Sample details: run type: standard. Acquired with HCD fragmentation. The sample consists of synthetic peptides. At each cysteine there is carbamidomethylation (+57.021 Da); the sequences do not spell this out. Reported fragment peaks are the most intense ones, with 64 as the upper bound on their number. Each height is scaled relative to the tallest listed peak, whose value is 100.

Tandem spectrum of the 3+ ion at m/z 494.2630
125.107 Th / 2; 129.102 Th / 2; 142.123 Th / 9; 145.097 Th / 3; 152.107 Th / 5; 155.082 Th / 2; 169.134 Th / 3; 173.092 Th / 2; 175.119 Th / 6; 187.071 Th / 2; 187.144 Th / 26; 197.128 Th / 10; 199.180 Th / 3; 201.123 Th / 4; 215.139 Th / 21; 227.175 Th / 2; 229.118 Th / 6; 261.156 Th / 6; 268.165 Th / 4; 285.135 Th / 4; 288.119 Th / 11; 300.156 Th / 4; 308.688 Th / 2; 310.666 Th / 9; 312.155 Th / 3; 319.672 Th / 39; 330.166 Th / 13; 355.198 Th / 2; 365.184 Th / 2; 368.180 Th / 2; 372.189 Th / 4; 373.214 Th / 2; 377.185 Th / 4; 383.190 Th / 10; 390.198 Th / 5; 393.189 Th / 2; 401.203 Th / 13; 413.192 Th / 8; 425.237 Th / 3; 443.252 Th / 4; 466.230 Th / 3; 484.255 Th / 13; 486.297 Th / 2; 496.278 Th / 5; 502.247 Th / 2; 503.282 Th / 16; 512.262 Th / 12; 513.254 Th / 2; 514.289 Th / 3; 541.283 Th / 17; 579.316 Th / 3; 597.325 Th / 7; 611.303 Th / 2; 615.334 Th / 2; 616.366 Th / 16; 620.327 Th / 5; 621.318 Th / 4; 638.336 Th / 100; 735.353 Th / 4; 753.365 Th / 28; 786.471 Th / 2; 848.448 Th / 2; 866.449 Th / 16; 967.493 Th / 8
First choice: LTADLTLDPGTAHR, probability 0.99
PTMs: none | Calculated mass: 1479.7682 Da | Share of listed intensity explained: 73% | Precursor neutral mass: 1479.767 Da | Order not fixed by the main ion series: L1-T2, A3-D4, G10-H13
Ions assigned:
145.097  int TA-CO
155.082  int PG
173.092  int TA
175.119  y1
187.071  int AD
187.144  a2
197.128  b2-H2O
201.123  int DL-CO
215.139  b2
229.118  int DL
268.165  b3-H2O
288.119  int TAD
300.156  int ADL
310.666  y6-H2O^2
312.155  int DLT-H2O
319.672  y6^2
330.166  int DLT
368.180  y7-H2O^2
377.185  y7^2
383.190  b4-H2O
401.203  b4
443.252  int DLTL
496.278  b5-H2O
514.289  b5
541.283  y5
597.325  b6-H2O
615.334  b6
620.327  y6-H2O
638.336  y6
735.353  y7-H2O
753.365  y7
866.449  y8
967.493  y9